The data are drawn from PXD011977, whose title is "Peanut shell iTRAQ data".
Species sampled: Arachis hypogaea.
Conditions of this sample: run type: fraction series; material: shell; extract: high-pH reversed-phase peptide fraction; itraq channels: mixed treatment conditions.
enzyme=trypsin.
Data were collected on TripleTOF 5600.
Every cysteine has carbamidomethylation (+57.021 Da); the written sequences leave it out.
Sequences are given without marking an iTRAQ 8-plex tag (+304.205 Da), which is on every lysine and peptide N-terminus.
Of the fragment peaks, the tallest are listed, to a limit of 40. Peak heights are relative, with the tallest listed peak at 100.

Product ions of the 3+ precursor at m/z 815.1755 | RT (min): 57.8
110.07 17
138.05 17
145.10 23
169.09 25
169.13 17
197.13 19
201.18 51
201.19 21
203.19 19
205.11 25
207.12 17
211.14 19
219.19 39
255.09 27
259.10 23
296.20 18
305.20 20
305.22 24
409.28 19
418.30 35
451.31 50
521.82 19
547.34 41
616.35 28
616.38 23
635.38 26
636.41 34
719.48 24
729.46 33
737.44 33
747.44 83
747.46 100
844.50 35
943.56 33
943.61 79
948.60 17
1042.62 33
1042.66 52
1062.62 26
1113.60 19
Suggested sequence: LESIPVVLIIDPITGQK
Confidence: 0.50
Competing matches: LESIPVVLLIDPITGQK, probability 0.50
The sequence fits with Ile and with Leu.
Neutral mass: 2442.505 Da
Fragment assignments, assuming the first:
747.46	b4
1042.66	b7
451.31	y1
547.34	b2
844.50	b5
418.30	b1
636.41	y3
729.46	b4-H2O
737.44	y4
943.56	b6
1062.62	y7
305.22	cleaved tag